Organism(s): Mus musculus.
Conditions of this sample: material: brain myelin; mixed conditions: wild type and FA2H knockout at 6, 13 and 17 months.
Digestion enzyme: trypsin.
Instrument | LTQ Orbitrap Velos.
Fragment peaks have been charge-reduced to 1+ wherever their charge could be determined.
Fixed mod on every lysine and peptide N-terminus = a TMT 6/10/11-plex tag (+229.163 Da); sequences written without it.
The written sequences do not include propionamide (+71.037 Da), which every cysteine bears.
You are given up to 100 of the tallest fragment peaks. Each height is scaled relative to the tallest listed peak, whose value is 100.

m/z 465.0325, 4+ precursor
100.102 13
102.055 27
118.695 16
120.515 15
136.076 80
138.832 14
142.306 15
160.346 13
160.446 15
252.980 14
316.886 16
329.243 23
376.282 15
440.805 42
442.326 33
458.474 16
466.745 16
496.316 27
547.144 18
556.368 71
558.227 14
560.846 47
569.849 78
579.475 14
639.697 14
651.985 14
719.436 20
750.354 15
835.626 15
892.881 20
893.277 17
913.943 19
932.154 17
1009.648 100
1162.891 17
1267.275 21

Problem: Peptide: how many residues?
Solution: Length: 9 residues.

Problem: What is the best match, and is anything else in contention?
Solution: VINYEEFKK, probability 99%

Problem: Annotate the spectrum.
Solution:
- 1009.648: y4
- 136.076: Imm-Y
- 569.849: y5++
- 556.368: b3
- 560.846: y5-H2O++
- 440.805: y3++
- 442.326: b2
- 496.316: y4-H2O++
- 102.055: Imm-E
- 329.243: b1
- 719.436: b4
- 376.282: y1

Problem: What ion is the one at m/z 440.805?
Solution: Identity of m/z 440.805: y3++ - the last 3 residues (FKK), charge 2+.

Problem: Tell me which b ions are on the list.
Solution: b1, b2, b3 and b4.

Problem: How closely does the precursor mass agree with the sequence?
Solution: The m/z should be 465.0327 in theory, so the error is -0.4 ppm.